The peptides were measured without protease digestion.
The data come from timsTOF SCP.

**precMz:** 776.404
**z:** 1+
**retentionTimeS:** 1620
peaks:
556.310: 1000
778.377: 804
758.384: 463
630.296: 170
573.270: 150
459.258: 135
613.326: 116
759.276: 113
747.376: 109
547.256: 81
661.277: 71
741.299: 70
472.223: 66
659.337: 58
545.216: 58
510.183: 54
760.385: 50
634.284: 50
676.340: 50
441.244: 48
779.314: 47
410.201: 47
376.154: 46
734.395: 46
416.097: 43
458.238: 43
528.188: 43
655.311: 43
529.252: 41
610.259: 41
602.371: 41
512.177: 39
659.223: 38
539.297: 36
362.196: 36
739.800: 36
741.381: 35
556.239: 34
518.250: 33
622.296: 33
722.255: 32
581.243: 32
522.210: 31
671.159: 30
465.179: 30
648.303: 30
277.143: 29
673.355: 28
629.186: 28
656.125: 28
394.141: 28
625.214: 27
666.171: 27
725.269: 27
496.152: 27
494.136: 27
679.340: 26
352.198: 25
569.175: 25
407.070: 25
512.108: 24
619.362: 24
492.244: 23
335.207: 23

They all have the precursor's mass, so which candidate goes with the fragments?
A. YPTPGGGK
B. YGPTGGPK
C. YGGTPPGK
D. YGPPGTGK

Option: D; peptide: YGPPGTGK.

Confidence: 99%
Fragment assignments: 556.310 y6, 758.384 prec-H2O, 630.296 b7, 573.270 b6, 459.258 y5, 613.326 y7, 472.223 b5, 441.244 y5-H2O, 410.201 internal PPGTG, 539.297 y6-NH3, 362.196 y4